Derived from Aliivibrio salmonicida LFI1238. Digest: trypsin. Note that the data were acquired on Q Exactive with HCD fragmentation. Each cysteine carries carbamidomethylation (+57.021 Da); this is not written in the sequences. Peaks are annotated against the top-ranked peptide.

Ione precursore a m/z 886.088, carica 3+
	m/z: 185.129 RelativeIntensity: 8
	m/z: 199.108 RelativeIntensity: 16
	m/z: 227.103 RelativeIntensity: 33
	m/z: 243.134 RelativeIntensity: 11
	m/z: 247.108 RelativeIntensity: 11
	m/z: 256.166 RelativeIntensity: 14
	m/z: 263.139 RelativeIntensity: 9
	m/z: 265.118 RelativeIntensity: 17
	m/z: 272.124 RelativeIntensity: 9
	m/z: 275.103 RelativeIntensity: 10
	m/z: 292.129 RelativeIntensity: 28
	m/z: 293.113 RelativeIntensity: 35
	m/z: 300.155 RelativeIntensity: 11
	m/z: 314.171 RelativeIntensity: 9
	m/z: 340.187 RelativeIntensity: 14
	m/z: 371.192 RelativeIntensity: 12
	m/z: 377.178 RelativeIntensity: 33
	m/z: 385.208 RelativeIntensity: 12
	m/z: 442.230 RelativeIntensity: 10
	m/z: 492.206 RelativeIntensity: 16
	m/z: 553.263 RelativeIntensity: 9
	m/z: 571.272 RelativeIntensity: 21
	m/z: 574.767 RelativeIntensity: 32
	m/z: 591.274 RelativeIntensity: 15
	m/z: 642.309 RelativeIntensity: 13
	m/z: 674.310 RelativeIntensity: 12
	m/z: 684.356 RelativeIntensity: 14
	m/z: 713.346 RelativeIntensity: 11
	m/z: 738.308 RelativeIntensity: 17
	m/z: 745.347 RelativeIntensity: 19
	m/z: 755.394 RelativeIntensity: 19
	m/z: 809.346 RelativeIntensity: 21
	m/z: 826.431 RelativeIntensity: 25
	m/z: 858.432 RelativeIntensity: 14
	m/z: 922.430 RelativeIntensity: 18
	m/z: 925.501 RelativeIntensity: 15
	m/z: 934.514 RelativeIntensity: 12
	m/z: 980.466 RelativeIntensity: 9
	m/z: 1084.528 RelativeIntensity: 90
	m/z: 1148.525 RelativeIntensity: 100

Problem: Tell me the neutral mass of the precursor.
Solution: Computed: 2655.242 Da. Method: (m/z − 1.00728) × 3.

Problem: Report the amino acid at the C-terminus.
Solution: Residue: arginine (R).

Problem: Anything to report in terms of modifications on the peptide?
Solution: Yes, record oxidation on M19.

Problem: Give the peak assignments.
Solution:
185.129	internal-AI
199.108	internal-PE-CO
227.103	internal-PE
243.134	internal-IE
256.166	b3
263.139	internal-VY
265.118	internal-YE-CO
275.103	internal-YE-H2O
292.129	internal-YQ
293.113	internal-YE
300.155	internal-ADL
314.171	internal-AIE
340.187	internal-PEL
371.192	internal-ADLA
377.178	y3
385.208	b4
492.206	y4
553.263	b6-H2O
571.272	b6
574.767	y10++
591.274	y5
674.310	y6-CH4SO
684.356	b7
738.308	y6
745.347	y7-CH4SO
755.394	b8
809.346	y7
826.431	b9
858.432	y8-CH4SO
922.430	y8
925.501	b10
1084.528	y10-CH4SO
1148.525	y10

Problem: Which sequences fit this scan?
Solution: AAIEADLAAVYEYQPELAM[Oxidation]VDSDR
Confidence: confident

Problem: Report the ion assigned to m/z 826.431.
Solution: The signal at m/z 826.431 corresponds to b9, namely the first 9 residues (AAIEADLAA), charge 1+.

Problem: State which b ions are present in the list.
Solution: b3, b4, b6, b7, b8, b9 and b10.

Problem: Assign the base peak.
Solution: m/z 1148.525 is y10: the last 10 residues (PELAMVDSDR), charge 1+.